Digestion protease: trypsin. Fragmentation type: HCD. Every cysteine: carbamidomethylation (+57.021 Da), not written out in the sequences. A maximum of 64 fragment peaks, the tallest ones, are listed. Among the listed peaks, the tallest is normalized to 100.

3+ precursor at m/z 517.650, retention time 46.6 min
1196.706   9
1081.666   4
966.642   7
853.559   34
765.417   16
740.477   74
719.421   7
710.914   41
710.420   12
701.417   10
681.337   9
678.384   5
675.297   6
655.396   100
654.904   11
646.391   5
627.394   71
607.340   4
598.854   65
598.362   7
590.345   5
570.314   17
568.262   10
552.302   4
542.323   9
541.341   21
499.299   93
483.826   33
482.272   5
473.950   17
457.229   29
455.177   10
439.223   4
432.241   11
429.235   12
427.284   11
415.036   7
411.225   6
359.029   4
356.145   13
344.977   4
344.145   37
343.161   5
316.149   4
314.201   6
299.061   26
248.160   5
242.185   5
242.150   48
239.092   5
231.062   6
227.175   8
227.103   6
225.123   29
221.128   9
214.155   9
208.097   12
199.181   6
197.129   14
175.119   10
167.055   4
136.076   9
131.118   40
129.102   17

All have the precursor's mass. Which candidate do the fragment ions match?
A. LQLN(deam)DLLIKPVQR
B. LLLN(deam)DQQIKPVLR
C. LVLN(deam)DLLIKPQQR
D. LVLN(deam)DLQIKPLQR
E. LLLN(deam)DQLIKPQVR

Option A. b and y ion matches: 16 for A, 6 for B, 2 for C, 2 for D and 10 for E.

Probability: 0.90
Peaks accounted for:
- y(1)+, 175.119
- internal PV, 197.129
- internal LL-CO, 199.181
- a(2)+, 214.155
- b(2)-NH3+, 225.123
- internal LL, 227.175
- internal N(deam)D, 231.062
- b(2)+, 242.150
- internal IK, 242.185
- y(5)++, 314.201
- internal LN(deam)D, 344.145
- y(7)++, 427.284
- internal LN(deam)DL, 457.229
- y(4)-NH3+, 482.272
- y(8)++, 483.826
- y(4)+, 499.299
- y(9)++, 541.341
- b(5)-NH3+, 568.262
- y(10)-NH3++, 590.345
- y(10)++, 598.854
- y(5)+, 627.394
- y(11)-H2O++, 646.391
- y(11)++, 655.396
- y(12)-H2O++, 710.420
- y(12)-NH3++, 710.914
- y(12)++, 719.421
- y(6)+, 740.477
- y(7)+, 853.559
- y(8)+, 966.642
- y(9)+, 1081.666
- y(10)+, 1196.706